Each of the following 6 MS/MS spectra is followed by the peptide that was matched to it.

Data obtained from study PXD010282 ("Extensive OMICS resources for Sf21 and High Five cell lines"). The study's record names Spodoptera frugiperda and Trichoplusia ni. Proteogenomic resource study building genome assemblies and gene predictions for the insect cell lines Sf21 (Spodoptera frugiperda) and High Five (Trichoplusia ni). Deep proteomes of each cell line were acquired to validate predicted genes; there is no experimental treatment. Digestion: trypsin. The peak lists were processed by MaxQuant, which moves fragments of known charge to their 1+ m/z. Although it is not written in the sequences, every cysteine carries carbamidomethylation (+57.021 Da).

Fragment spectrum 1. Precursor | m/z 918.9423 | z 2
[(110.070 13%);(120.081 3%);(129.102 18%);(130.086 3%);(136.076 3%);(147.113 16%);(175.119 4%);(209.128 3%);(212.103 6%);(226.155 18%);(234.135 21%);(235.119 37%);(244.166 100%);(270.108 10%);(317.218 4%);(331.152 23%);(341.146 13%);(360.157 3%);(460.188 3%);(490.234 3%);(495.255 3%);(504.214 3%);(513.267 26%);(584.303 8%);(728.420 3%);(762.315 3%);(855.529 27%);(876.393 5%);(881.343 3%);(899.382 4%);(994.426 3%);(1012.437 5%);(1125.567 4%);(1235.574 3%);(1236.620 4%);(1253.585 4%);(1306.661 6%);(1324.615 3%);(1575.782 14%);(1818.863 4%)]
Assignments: 147.11 = y1 +K; 244.17 = y2 +P; 513.27 = y5 +PGD; 584.30 = y6 +A; 235.12 = b2 +HP; 1012.44 = b8; 1253.59 = b10 +LQ; 1324.62 = b11 +A; 129.10 = y1-H2O; 130.09 = y1-NH3; 226.16 = y2-H2O; 495.26 = y5-H2O; 331.15 = b3-H2O; 881.34 = b7-H2O; 994.43 = b8-H2O; 1235.57 = b10-H2O; 212.10 = internal PN; 270.11 = internal PGD; 341.15 = internal PNE; 110.07 = immonium H; 136.08 = immonium Y
ID: HPNEYEELLQAPGDPK [0.90]
PTMs: none
Error: +0.6 ppm
Backbone bonds with an ion: 6 of 15

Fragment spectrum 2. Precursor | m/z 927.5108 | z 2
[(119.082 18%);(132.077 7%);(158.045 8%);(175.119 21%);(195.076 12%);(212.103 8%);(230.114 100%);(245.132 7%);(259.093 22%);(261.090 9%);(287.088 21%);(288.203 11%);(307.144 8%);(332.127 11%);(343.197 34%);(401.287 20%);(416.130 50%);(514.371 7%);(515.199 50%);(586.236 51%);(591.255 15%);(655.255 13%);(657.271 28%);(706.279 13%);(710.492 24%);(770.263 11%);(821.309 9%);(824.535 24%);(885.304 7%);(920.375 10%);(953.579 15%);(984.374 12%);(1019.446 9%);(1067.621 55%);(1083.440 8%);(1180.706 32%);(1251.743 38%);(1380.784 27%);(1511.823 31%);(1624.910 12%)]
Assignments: 175.12 = y1 +R; 288.20 = y2 +I; 401.29 = y3 +I; 514.37 = y4 +I; 710.49 = y6 +PV; 824.54 = y7 +N; 953.58 = y8 +E; 1067.62 = y9 +N; 1180.71 = y10 +I; 1251.74 = y11 +A; 1380.78 = y12 +E; 1511.82 = y13 +M; 1624.91 = y14 +I; 230.11 = b2 +TQ; 343.20 = b3 +I; 212.10 = b2-H2O; 245.13 = internal IM; 261.09 = internal ME; 332.13 = internal MEA
ID: TQIMEAINENPVIIIR [0.99]
PTMs: none
Error: -0.6 ppm
Backbone bonds with an ion: 13 of 15

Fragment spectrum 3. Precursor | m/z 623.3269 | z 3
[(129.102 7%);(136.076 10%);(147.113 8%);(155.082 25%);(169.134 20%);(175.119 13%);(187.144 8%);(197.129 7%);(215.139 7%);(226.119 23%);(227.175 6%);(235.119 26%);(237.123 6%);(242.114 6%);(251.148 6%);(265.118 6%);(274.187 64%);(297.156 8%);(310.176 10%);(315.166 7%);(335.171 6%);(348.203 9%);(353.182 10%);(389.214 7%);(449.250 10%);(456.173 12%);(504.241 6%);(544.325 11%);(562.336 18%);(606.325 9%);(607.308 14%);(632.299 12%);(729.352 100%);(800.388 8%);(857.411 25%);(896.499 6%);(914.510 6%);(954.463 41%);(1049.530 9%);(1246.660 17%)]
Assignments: 175.12 = y1 +R; 274.19 = y2 +V; 389.21 = y3 +D; 504.24 = y4 +D; 632.30 = y5 +Q; 729.35 = y6 +P; 800.39 = y7 +A; 857.41 = y8 +G; 954.46 = y9 +P; 215.14 = b2 +LT; 449.25 = b4 +PH; 562.34 = b5 +L; 914.51 = b9; 197.13 = b2-H2O; 544.33 = b5-H2O; 896.50 = b9-H2O; 187.14 = a2; 155.08 = internal PG; 226.12 = internal PQ; 235.12 = internal PH; 242.11 = internal SPG; 251.15 = internal HL; 297.16 = internal APQ; 348.20 = internal PHL; 353.18 = internal PPAS; 456.17 = internal PQDD
ID: LTPHLPPASPGAPQDDVR [0.99]
PTMs: none
Error: +0.0 ppm
Backbone bonds with an ion: 12 of 17

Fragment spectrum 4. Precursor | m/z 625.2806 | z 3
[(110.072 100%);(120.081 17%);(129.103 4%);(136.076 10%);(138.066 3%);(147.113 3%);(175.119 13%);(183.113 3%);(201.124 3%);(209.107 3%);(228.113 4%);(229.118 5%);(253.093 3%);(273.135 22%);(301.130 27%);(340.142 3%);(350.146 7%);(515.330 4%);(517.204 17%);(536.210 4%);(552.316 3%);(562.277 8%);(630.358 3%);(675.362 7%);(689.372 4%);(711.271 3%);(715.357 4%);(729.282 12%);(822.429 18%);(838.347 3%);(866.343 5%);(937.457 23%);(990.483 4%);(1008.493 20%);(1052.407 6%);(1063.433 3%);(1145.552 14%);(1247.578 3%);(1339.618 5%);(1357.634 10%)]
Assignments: 175.12 = y1 +R; 562.28 = y4 +NCI; 675.36 = y5 +L; 822.43 = y6 +F; 937.46 = y7 +D; 1008.49 = y8 +A; 1145.55 = y9 +H; 1357.63 = y11 +PD; 301.13 = b2 +HY; 517.20 = b4 +TD; 729.28 = b6 +PD; 866.34 = b7 +H; 1052.41 = b9 +AD; 990.48 = y8-H2O; 1339.62 = y11-H2O; 711.27 = b6-H2O; 273.14 = a2; 838.35 = a7; 253.09 = internal DH; 350.15 = internal PDH; 536.21 = internal PDHAD; 110.07 = immonium H; 120.08 = immonium F; 136.08 = immonium Y
ID: HYTDPDHADFLNCIR [0.99]
PTMs: only the fixed ones
Error: -0.7 ppm
Backbone bonds with an ion: 9 of 14

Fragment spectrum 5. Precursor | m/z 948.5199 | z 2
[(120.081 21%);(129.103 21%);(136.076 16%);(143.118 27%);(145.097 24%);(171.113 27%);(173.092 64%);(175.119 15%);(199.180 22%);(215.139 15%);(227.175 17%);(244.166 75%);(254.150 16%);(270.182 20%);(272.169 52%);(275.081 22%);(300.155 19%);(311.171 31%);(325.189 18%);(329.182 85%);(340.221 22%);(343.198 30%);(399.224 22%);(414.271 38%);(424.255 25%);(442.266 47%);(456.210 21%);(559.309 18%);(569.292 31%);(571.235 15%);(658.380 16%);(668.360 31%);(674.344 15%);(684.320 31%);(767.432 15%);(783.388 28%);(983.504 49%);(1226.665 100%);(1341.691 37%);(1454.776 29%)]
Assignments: 244.17 = y2 +PK; 559.31 = y5 +VTD; 658.38 = y6 +V; 1226.67 = y12; 1341.69 = y13 +D; 1454.78 = y14 +I; 173.09 = b2 +TA; 329.18 = b4 +VG; 442.27 = b5 +I; 767.43 = b8 +IDP; 129.10 = y1-H2O; 254.15 = b3-H2O; 311.17 = b4-H2O; 424.26 = b5-H2O; 145.10 = a2; 414.27 = a5; 143.12 = internal AV-CO; 171.11 = internal AV; 199.18 = internal II-CO; 227.18 = internal II; 270.18 = internal VGI; 300.16 = internal GEI; 399.22 = internal GIID; 456.21 = internal PATGE; 569.29 = internal PATGEI
ID: TAVGIIDPATGEIVVTDPK [0.99]
PTMs: none
Error: +0.0 ppm
Backbone bonds with an ion: 9 of 18

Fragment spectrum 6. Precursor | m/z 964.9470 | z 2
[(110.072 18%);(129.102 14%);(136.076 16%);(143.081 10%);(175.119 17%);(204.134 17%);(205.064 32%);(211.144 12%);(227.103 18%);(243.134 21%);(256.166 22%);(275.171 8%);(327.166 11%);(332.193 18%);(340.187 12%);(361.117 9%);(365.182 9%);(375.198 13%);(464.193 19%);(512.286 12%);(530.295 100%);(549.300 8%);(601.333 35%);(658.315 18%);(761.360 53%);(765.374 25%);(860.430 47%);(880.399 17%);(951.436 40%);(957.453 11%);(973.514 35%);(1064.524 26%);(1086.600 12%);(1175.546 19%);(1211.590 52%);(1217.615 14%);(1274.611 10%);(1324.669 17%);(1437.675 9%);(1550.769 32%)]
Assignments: 175.12 = y1 +R; 549.30 = y5; 765.37 = y7 +SE; 880.40 = y8 +D; 951.44 = y9 +A; 1064.52 = y10 +I; 1211.59 = y11 +F; 1324.67 = y12 +I; 1550.77 = y14 +PE; 205.06 = b2 +M[+15.9949]G; 361.12 = b4-H2O; 340.19 = internal PEI
ID: M[+15.9949]GSSPEIFIADSESSSIR [0.99]
PTMs: oxidation on M1
Error: -2.0 ppm
Backbone bonds with an ion: 10 of 17